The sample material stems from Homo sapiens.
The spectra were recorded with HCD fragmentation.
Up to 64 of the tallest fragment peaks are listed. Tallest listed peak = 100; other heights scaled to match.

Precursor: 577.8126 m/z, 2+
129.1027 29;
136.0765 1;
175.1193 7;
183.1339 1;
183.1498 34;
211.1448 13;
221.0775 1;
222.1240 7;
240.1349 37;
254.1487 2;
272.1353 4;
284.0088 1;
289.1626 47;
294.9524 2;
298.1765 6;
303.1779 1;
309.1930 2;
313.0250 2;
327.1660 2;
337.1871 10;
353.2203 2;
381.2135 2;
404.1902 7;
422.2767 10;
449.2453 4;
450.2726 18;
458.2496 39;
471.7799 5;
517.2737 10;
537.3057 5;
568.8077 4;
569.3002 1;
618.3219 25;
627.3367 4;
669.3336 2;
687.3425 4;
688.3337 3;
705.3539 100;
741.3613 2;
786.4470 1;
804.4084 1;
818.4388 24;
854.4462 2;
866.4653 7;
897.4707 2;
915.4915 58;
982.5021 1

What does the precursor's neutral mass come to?
1153.611 Da, where the mass equals 2 times (m/z − 1.00728).

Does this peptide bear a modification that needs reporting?
Yep: cyclisation to pyroglutamate on the N-terminus.

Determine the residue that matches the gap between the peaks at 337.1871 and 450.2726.
Observed 113.0855, residue mass 113.0841, matched to leucine or isoleucine (L/I).

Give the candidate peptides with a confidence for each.
(-17.03)-QKPISTLDNR 0.99

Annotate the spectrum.
y1 (175.1193); internal-PI-CO (183.1498); internal-PI (211.1448); b2-H2O (222.1240); b2 (240.1349); y2-NH3 (272.1353); y2 (289.1626); internal-PIS (298.1765); a3 (309.1930); b3 (337.1871); y3 (404.1902); a4 (422.2767); y8-H2O++ (449.2453); b4 (450.2726); y8++ (458.2496); y4 (517.2737); b5 (537.3057); parent-H2O++ (568.8077); parent-NH3++ (569.3002); y5 (618.3219); internal-PISTLD (627.3367); y6-H2O (687.3425); y6-NH3 (688.3337); y6 (705.3539); y7 (818.4388); b8 (866.4653); y8 (915.4915)

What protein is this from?
DnaJ homolog subfamily A member 1 (DNAJA1, P31689), residues 274 to 283.

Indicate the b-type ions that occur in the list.
b2, b3, b4, b5 and b8.

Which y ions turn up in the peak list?
y1, y2, y3, y4, y5, y6, y7 and y8.

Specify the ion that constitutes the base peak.
The peak at m/z 705.3539 is the ion y6, which here means the last 6 residues (STLDNR), charge 1+.